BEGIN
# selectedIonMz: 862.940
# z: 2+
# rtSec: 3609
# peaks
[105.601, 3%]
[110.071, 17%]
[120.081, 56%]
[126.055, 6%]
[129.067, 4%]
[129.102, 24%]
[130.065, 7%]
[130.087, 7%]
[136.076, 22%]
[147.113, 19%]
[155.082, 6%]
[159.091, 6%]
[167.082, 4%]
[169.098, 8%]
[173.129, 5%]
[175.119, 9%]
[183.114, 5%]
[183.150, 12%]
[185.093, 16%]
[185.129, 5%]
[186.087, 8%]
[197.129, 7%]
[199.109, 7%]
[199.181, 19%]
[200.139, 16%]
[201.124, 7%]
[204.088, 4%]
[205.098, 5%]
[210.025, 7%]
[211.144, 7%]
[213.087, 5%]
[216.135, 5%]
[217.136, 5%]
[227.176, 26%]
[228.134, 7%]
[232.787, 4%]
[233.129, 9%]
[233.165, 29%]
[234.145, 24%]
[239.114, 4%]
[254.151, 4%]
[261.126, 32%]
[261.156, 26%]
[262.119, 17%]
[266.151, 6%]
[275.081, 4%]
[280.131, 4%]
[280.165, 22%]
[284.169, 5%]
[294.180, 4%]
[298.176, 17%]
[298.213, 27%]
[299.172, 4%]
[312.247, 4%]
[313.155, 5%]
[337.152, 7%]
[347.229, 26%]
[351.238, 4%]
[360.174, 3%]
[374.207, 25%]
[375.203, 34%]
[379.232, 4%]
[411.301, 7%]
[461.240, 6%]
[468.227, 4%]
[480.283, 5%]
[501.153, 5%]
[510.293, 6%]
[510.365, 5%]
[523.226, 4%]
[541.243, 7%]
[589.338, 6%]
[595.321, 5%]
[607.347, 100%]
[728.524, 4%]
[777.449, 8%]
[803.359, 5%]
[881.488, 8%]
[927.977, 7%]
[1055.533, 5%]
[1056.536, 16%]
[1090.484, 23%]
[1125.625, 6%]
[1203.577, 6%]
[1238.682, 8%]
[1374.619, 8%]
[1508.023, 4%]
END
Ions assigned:
120.081: Imm-F
129.102: y_1-H2O
130.087: y_1-NH3
136.076: Imm-Y
147.113: y_1
159.091: Imm-W
216.135: y_2-H2O
233.165: a_2
234.145: y_2
347.229: y_3
374.207: internal IPY
375.203: b_3
461.240: internal PYLS
510.293: y_4
589.338: y_5-H2O
607.347: y_5
777.449: y_7
Peptide call: IFNLNC[Carbamidomethyl]WGIPYLSK, probability 90%
Modifications: carbamidomethylation on C6
Formula: C82H121N19O20S
Intensity explained: 40%
Backbone bonds with an ion: 7 of 13
Taxon: Homo sapiens
Neutral mass: 1723.865 Da
Order not fixed by the main ion series: I1-N3, L4-W7, G8-I9

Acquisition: The origin of the sample is Homo sapiens. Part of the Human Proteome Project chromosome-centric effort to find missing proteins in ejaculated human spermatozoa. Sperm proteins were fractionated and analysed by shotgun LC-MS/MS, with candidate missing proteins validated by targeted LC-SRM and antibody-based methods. Recorded for this sample: material: ejaculated spermatozoa. Protein digestion was performed with trypsin. The method of fragmentation was HCD.